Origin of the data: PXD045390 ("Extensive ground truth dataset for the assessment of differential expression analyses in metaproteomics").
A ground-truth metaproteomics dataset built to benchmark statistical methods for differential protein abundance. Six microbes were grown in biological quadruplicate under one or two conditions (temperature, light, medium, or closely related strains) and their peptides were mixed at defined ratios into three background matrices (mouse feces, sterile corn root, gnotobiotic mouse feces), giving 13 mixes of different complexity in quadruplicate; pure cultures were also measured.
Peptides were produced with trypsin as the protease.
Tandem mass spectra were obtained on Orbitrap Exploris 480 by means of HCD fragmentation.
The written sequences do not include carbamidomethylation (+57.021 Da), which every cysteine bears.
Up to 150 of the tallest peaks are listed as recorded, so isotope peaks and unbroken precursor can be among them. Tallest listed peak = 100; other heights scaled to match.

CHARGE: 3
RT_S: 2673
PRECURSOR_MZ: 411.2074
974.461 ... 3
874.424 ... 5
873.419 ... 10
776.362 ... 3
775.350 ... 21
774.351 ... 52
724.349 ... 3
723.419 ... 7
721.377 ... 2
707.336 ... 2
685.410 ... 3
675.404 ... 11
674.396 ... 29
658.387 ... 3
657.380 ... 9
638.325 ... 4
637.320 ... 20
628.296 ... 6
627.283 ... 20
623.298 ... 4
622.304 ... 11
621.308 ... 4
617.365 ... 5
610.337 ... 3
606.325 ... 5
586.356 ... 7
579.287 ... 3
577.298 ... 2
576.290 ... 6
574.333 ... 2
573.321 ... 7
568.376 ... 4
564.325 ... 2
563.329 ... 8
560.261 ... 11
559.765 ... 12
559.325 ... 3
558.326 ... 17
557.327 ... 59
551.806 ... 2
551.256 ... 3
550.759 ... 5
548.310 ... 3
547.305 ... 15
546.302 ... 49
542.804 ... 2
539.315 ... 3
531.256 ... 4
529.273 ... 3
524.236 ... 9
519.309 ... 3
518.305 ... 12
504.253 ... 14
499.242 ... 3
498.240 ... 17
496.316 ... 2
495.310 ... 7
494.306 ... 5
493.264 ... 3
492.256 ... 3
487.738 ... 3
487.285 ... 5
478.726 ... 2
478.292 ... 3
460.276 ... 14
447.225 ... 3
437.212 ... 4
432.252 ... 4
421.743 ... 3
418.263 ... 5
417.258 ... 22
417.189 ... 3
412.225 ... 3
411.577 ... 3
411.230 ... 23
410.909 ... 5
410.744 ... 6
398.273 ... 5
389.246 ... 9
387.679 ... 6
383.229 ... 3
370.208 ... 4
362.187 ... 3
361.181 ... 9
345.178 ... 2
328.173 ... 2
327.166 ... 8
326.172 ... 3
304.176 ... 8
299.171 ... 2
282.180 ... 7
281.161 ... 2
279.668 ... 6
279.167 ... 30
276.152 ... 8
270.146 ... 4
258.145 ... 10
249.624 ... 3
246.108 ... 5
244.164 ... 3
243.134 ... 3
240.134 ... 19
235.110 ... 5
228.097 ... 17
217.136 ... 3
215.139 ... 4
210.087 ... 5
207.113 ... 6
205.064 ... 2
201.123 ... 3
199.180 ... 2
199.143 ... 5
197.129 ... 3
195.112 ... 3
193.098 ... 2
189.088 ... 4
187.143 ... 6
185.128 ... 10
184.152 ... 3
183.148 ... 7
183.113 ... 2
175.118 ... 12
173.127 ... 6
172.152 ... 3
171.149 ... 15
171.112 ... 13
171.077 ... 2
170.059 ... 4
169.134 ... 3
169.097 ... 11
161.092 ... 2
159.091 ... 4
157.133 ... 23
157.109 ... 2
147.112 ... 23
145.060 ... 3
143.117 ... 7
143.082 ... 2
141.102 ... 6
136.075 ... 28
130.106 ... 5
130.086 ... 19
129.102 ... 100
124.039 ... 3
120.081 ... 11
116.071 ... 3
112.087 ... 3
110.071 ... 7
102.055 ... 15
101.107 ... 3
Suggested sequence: IGSTVFEHGER, 99%
Mods: none
Elemental formula: C53H82N16O18
Monoisotopic mass: 1230.5993 Da
Precursor mass error: +0.9 ppm
Cleavages seen: 9 of 10
Explained peaks: y6 = 774.351 | y6 iso1 = 775.350 | y5 = 627.283 | b3-H2O = 240.134 | int(GST-H2O) = 228.097 | y4 = 498.240 | imm(E) = 102.055 | b2 = 171.112 | y10 2+ = 559.765 | y1 = 175.118 | imm(F) = 120.081 | y7 = 873.419 | b3 = 258.145 | y3 = 361.181 | imm(H) = 110.071 | a2 = 143.117 | y6 2+ = 387.679 | y10-H2O 2+ = 550.759 | y7 iso1 = 874.424 | int(GST) = 246.108 | y7 2+ = 437.212 | y9 2+ = 531.256 | y4 iso1 = 499.242 | imm(R-NH3) = 112.087 | y10-H2O 2+ iso1 = 551.256 | y4 2+ = 249.624 | y8 = 974.461 | y3 iso1 = 362.187 | y8 2+ = 487.738 | y1-H2O = 157.109 | int(GSTV) = 345.178